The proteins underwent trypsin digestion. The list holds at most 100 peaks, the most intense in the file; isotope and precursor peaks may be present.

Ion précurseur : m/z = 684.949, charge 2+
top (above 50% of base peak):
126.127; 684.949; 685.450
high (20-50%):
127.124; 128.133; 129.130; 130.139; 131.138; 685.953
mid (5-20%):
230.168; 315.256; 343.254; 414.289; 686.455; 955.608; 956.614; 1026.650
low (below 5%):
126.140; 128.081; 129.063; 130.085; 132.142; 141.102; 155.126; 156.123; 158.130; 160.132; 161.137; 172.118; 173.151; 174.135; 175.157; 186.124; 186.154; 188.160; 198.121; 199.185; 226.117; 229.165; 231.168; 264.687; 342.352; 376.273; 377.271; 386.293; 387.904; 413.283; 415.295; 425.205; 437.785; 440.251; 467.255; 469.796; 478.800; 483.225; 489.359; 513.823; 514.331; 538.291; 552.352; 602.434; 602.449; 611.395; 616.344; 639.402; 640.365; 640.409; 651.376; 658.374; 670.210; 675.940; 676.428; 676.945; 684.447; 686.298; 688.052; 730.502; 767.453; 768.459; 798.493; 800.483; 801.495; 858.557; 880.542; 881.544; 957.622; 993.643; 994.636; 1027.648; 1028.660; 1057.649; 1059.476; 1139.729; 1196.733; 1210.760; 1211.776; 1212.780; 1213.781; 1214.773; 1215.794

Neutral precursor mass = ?
1367.883 Da, from (m/z − 1.00728) × 2.

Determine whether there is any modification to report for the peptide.
Yes. What should be reported: a TMT 6/10/11-plex tag on the N-terminus and a TMT 6/10/11-plex tag on K8.

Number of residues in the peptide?
The peptide is 8 residues long.

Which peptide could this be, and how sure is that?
{"(+229.16)-IAPQQLLK(+229.16)": "high, 99%"}

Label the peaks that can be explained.
mz,ion
126.127,reporter
127.124,reporter
128.133,reporter
129.130,reporter
130.139,reporter
131.138,reporter
132.142,reporter 13C
198.121,internal-PQ-28
226.117,internal-PQ
230.168,cleaved tag
315.256,a1
343.254,b1
376.273,y1
386.293,a2
414.289,b2
415.295,b2 13C
469.796,y6-17^2
489.359,y2
513.823,y7^2
602.449,y3
639.402,b4
640.409,b4 13C
675.940,p-18^2
676.428,p-17^2
684.949,p^2
685.450,p^2 13C
685.953,p^2 13C2
686.455,p^2 13C3
730.502,y4
767.453,b5
768.459,b5 13C
858.557,y5
880.542,b6
881.544,b6 13C
955.608,y6
956.614,y6 13C
957.622,y6 13C2
993.643,b7
1026.650,y7
1027.648,y7 13C
1028.660,y7 13C2

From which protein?
Fucosyltransferase (HaLaN_05678, A0A699YTU2, Haematococcus lacustris), residues 221 to 228.

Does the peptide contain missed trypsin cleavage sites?
No missed sites.

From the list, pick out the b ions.
b1, b2, b4, b5, b6 and b7.

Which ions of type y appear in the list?
y1, y2, y3, y4, y5, y6 and y7.